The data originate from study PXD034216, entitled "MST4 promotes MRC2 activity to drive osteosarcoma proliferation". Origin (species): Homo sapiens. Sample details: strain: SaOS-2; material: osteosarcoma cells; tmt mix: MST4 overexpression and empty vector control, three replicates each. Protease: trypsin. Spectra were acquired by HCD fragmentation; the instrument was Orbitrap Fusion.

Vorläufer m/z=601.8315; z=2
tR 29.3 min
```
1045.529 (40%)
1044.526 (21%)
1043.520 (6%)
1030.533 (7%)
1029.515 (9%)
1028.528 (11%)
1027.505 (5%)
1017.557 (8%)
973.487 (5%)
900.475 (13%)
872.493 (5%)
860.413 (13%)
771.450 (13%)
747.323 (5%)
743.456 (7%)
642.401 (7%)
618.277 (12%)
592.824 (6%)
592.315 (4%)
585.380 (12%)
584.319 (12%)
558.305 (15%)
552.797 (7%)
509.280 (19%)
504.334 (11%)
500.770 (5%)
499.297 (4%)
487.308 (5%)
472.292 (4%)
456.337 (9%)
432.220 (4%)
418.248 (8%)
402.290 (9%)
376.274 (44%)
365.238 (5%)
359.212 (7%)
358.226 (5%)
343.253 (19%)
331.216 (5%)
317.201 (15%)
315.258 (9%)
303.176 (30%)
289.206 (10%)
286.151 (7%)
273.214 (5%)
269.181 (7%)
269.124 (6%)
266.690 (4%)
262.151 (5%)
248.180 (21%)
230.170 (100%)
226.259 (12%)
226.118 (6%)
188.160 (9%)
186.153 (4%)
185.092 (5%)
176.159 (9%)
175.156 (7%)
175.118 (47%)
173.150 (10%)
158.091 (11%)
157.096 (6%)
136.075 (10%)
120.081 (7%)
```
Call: (tmt)-LLEGEEQR (confidence 0.99)
PTMs: a TMT 6/10/11-plex tag on the N-terminus; Formula: C48[13C]4H88N13[15N]O18; Theoretical neutral mass: 1201.6506 Da; Error: -1.8 ppm; Share of listed intensity explained: 42%; Residues whose order the peaks leave open: none
Annotated peaks: [(158.091, "y1-NH3"), (175.118, "y1"), (230.170, "intact tag"), (286.151, "y2-NH3"), (303.176, "y2"), (315.258, "a1"), (343.253, "b1"), (432.220, "y3"), (456.337, "b2"), (585.380, "b3"), (592.824, "parent-H2O^2"), (618.277, "y5"), (642.401, "b4"), (747.323, "y6"), (771.450, "b5"), (860.413, "y7"), (872.493, "a6"), (900.475, "b6")]